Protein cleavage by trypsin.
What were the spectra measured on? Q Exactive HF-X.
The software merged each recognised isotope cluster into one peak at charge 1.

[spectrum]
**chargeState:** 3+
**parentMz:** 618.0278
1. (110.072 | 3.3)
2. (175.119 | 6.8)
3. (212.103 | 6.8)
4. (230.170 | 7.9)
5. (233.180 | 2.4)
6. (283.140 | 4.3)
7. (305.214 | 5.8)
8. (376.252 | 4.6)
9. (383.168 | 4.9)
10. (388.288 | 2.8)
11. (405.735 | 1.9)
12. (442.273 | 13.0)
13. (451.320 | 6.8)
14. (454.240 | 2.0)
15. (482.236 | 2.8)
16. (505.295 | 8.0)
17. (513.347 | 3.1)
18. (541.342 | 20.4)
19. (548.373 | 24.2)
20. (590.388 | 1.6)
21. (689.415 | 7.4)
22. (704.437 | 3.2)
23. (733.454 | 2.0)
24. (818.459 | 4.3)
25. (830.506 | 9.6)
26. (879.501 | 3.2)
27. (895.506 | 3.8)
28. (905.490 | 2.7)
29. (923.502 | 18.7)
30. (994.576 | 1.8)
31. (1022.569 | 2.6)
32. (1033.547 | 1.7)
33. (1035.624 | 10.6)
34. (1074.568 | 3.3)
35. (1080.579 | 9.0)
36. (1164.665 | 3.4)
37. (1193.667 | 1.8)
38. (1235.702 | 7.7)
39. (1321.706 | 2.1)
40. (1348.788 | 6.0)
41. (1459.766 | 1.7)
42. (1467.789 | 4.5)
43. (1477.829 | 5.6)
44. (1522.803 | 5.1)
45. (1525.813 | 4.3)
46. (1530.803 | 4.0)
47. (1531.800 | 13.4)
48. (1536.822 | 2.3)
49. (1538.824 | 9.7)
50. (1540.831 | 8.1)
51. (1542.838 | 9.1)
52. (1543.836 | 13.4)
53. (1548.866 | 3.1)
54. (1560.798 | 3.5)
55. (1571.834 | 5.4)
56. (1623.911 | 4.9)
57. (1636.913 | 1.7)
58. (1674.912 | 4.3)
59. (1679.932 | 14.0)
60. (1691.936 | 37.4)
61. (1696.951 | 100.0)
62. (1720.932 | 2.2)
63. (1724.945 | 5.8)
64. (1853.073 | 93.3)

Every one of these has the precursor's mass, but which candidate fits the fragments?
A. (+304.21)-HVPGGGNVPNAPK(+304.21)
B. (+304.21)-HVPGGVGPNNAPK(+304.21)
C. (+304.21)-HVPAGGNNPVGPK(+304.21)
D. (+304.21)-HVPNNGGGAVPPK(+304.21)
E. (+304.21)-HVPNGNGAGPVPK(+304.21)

Answer: A

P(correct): 0.99
Peaks accounted for:
imm. H 110.072
whole tag 305.214
b1 442.273
y1 451.320
a2 513.347
b2 541.342
y2 548.373
y4 733.454
y5 830.506
a7 895.506
b7-H2O 905.490
b7 923.502
a8 994.576
b8 1022.569